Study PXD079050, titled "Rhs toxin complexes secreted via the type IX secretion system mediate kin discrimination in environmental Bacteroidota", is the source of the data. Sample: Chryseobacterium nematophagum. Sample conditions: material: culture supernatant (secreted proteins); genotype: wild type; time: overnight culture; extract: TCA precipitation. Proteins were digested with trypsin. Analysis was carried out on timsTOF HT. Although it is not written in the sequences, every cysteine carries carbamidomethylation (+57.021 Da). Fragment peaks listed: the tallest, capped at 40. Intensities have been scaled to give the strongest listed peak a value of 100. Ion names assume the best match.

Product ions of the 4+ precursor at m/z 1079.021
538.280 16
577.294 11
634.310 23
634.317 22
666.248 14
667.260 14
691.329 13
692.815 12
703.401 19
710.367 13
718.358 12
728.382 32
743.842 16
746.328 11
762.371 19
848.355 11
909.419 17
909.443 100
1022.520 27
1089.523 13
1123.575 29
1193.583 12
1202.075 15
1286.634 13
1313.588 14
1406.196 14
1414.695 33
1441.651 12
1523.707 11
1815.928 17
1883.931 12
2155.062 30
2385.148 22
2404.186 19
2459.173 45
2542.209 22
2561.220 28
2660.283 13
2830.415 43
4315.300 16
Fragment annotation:
m/z 577.294: y(5)
m/z 634.317: y(6)
m/z 762.371: y(7)
m/z 909.443: y(8)
m/z 1022.520: y(9)
m/z 1123.575: y(10)
m/z 1286.634: y(11)
m/z 1202.075: y(21)^2
m/z 2561.220: y(23)
m/z 2660.283: y(24)
m/z 1414.695: y(26)^2
m/z 666.248: b(6)
m/z 1313.588: b(12)
m/z 2385.148: y(21)-18
m/z 1193.583: y(21)-17^2
m/z 1406.196: y(26)-17^2
m/z 848.355: b(8)-18
Shortlist:
* MDFSNASLGYLNATPAVTGPVDLN(+0.98)FTNTNYTIFQGTNNTK (very weak)
* MDFSNASLGYLNATPAVTGPVDLNFTN(+0.98)TNYTIFQGTNNTK (very weak)
* MDFSNASLGYLNATPAVTGPVDLNFTNTN(+0.98)YTIFQGTNNTK (very weak)